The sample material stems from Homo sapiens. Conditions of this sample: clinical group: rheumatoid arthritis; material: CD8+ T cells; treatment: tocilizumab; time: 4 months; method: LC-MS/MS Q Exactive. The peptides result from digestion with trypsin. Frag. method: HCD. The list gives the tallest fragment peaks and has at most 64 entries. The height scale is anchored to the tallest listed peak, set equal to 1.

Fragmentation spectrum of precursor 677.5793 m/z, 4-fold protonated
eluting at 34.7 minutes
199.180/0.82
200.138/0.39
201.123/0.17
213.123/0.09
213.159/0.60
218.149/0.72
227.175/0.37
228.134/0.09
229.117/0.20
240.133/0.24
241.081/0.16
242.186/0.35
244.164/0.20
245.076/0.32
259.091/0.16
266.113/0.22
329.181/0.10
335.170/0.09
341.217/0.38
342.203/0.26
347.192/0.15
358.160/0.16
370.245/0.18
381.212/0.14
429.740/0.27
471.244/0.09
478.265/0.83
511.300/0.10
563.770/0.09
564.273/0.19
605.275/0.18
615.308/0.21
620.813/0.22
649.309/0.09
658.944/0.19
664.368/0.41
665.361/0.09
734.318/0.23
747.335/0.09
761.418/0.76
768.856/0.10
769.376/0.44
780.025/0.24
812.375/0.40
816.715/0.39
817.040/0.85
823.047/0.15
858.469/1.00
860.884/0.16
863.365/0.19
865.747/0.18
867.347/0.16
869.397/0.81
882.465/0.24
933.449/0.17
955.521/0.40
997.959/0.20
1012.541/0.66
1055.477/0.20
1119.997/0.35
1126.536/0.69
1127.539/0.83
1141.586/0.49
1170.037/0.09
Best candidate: LKQVEDEKNSFREQLEEEEEAK
Match probability: 99%
Elemental formula: C114H183N31O45; Error: -3.8 ppm; Share of listed intensity explained: 27%; Bond coverage: 15 of 21; Protein: Myosin-9 (MYH9, P35579); Residues: 1331-1352; Taxon: Homo sapiens; Observed mass: 2706.288 Da; Order not shown by the fragments: F11-L15, A21-K22
Explained peaks:
218.149 → y2
347.192 → y3
605.275 → y5
734.318 → y6
863.365 → y7
768.856 → y12^2+
812.375 → y13^2+
869.397 → y14^2+
933.449 → y15^2+
997.959 → y16^2+
1055.477 → y17^2+
1119.997 → y18^2+
780.025 → y19^3+
649.309 → y21^4+
242.186 → b2
370.245 → b3
200.138 → y2-18
201.123 → y2-17
329.181 → y3-18
860.884 → y14-17^2+
Probably mixed in: ILDEIEEHNIK (2+, m/z 676.86): b2 227.175, b3 342.203, b4 471.244, y4 511.300, y6 769.376, y7 882.465, y9 1126.536